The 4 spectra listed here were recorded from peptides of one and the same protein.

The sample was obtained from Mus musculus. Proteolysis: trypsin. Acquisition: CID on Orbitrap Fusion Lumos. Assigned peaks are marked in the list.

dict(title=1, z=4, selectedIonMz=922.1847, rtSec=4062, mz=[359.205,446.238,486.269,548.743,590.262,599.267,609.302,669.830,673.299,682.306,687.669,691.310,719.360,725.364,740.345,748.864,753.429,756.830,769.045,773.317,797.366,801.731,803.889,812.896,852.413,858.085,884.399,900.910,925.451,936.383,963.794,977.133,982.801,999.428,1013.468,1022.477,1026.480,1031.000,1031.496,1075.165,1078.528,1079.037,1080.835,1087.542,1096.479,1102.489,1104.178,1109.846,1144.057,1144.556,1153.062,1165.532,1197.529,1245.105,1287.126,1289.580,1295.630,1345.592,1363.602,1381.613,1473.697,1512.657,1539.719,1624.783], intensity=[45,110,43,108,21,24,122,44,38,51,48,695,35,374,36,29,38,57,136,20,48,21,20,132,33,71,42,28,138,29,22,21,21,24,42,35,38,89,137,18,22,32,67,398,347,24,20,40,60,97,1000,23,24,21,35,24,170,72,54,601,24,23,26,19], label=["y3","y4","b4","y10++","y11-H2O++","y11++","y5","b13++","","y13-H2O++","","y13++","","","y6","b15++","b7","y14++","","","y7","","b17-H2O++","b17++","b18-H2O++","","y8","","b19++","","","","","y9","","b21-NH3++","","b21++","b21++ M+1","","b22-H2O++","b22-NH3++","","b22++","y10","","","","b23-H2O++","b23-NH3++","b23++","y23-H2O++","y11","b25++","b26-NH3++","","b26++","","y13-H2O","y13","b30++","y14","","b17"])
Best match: VRTEPGIGPEGNMGTGAPQPNLMPSTPDSGMYSPSR (99%)

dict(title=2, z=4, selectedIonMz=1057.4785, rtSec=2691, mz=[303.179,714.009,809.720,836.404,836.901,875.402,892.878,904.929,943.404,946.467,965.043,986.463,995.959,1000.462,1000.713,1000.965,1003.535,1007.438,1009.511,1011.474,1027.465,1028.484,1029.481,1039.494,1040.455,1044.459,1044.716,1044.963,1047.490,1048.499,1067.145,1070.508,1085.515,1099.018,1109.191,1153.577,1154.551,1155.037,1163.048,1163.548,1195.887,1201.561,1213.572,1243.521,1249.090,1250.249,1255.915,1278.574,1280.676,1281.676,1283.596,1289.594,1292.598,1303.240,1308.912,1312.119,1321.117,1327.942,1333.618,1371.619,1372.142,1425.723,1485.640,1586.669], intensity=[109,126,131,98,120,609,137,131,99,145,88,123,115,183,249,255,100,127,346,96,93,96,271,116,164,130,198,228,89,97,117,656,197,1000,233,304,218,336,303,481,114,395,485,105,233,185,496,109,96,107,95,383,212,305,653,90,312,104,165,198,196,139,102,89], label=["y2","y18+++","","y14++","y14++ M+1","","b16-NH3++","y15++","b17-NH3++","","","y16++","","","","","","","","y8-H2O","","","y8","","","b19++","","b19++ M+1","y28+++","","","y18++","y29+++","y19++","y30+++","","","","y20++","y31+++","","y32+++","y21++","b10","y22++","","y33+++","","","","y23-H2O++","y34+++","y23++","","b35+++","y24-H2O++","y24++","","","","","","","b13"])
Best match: NDMTYNYANRQNTGSATQGPAYHGVNRTDEMLHTDQR (99%)

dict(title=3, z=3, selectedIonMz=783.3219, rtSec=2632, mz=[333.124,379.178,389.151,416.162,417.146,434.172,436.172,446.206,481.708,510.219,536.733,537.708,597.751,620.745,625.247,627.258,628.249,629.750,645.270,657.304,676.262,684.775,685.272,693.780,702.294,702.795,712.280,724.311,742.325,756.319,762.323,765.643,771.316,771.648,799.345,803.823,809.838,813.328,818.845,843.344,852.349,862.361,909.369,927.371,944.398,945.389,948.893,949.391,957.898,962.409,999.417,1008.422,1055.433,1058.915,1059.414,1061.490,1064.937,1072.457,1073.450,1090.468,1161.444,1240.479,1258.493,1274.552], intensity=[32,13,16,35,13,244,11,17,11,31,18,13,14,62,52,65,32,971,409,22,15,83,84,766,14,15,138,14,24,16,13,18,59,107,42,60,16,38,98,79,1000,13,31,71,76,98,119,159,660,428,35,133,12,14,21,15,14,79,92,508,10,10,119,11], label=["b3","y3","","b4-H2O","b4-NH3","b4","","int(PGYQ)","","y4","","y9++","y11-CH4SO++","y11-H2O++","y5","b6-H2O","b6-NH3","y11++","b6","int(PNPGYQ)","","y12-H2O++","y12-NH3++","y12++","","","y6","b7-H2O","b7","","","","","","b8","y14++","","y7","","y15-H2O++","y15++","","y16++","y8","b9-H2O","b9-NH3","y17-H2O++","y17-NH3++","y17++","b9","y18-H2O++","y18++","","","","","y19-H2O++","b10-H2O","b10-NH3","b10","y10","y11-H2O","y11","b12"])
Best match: NSMTPNPGYQPSM[+15.9949]NTSDMM[+15.9949]GR (90%); else NSMTPNPGYQPSM[+15.9949]NTSDM[+15.9949]MGR (10%)
These differ only in where the modification sits.

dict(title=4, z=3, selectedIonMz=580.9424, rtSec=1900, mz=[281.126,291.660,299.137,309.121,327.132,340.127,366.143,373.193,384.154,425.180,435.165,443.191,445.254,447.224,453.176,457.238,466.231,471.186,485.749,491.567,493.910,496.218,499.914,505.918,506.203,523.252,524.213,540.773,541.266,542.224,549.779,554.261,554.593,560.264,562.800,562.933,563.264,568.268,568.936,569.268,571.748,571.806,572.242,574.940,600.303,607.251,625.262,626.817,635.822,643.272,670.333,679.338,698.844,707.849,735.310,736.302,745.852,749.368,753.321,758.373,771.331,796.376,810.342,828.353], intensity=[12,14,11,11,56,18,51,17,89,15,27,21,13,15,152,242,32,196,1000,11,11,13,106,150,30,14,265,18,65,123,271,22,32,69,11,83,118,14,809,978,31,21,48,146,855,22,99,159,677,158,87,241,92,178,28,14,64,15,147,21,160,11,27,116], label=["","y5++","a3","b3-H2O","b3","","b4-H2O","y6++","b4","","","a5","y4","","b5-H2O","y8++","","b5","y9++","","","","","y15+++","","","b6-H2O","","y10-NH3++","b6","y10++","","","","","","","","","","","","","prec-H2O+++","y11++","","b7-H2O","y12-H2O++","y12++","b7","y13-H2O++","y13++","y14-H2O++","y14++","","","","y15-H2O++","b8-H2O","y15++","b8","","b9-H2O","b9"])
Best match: [-17.0265]-QNTGSATQGPAYHGVNR (99%)

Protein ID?
AT-rich interactive domain-containing protein 1A (Arid1a, A2BH40).